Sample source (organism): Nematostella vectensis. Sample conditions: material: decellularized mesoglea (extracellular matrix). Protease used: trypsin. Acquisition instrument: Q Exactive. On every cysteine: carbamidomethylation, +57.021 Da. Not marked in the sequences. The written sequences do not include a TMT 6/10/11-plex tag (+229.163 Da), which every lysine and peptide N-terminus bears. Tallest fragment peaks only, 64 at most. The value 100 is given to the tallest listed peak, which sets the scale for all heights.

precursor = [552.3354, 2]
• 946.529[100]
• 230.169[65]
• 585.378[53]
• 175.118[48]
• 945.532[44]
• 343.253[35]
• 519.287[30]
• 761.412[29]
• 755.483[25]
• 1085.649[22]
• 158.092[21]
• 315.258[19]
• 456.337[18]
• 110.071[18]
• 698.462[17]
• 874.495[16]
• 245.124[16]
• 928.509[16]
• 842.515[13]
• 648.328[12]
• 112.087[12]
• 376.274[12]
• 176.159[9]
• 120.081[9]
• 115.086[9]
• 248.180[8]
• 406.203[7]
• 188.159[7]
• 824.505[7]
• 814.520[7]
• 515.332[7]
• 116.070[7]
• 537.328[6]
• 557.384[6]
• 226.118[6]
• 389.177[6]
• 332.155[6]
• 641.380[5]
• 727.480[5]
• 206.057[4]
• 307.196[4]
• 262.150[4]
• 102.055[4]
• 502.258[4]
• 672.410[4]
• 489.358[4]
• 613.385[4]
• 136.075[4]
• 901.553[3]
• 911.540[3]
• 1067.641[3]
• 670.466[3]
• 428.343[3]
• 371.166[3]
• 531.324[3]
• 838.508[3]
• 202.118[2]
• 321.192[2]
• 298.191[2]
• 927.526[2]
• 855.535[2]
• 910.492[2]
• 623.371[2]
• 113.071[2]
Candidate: LLELGSSR
Assignment confidence: near certain
Modifications: only the fixed ones; Calculated mass: 1102.6549 Da; Error: +1.2 ppm; Intensity explained: 57%; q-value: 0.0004; Source protein: Zinc-hook domain-containing protein (NEMVEDRAFT_v1g95659, A7RWC7); Protein positions: 282-289; Species: Nematostella vectensis; Precursor neutral mass: 1102.656 Da; Stretches of unproven order: none
Fragment annotation:
m/z 230.169: cleaved tag
m/z 585.378: b3
m/z 175.118: y1
m/z 343.253: b1
m/z 519.287: y5
m/z 761.412: y7
m/z 755.483: b5
m/z 158.092: y1-NH3
m/z 315.258: a1
m/z 456.337: b2
m/z 698.462: b4
m/z 245.124: y2-NH3
m/z 842.515: b6
m/z 648.328: y6
m/z 112.087: Imm-R-NH3
m/z 406.203: y4
m/z 824.505: b6-H2O
m/z 814.520: a6
m/z 557.384: a3
m/z 389.177: y4-NH3
m/z 332.155: y3-NH3
m/z 262.150: y2
m/z 102.055: Imm-E
m/z 502.258: y5-NH3
m/z 911.540: b7-H2O
m/z 670.466: a4
m/z 428.343: a2